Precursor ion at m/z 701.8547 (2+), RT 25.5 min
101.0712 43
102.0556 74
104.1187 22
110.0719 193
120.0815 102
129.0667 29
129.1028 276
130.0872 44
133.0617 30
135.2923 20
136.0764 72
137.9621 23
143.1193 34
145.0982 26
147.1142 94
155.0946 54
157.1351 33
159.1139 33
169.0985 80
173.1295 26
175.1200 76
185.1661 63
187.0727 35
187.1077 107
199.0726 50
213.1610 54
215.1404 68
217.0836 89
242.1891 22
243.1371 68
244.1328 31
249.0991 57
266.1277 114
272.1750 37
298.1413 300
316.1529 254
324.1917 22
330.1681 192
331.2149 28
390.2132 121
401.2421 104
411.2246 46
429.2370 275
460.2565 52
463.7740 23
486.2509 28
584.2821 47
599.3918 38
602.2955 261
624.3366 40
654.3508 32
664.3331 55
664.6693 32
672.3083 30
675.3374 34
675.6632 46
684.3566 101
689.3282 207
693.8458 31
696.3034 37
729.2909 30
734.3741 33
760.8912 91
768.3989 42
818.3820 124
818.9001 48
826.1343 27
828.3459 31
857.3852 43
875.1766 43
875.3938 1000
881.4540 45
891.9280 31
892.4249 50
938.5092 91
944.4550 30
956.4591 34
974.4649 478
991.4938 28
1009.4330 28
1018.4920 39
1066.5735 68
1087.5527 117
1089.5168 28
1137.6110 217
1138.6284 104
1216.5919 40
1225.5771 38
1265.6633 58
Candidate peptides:
1. VSELVGESPN(+0.98)GWK, 0.90
Chemical formula: C62H95N15O22
Monoisotopic mass: 1401.6776 Da
Precursor mass error: +12.3 ppm
Intensity explained: 62%
Residues whose order the peaks leave open: V1-S2, P9-N10, G11-W12
Annotation:
- y1, 147.1142
- y3, 390.2132
- y5, 602.2955
- y6, 689.3282
- y7, 818.3820
- y8, 875.3938
- y9, 974.4649
- y10, 1087.5527
- y11, 1216.5919
- b2, 187.1077
- b3, 316.1529
- b4, 429.2370
- y1-H2O, 129.1028
- y1-NH3, 130.0872
- y6-NH3, 672.3083
- y8-H2O, 857.3852
- y9-H2O, 956.4591
- b2-H2O, 169.0985
- b3-H2O, 298.1413
- b4-H2O, 411.2246
- a2, 159.1139
- a4, 401.2421
- int(LV-CO), 185.1661
- int(GE), 187.0727
- int(SE-H2O), 199.0726
- int(LV), 213.1610
- int(EL-CO), 215.1404
- int(SE), 217.0836
- int(EL), 243.1371
- int(SEL), 330.1681
- Imm-E, 102.0556

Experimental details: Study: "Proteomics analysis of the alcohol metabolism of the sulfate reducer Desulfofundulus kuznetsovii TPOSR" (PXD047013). Source organism: Desulfofundulus sp. TPOSR. Sample details: strain: TPOSR (DSM 110707); genome: GCF_011393055.1; material: cells; treatment: methanol (20 mM) as electron donor; time: mid-exponential phase. Digestion protease: trypsin. MS instrument: Orbitrap Exploris 480 | fragmentation: HCD.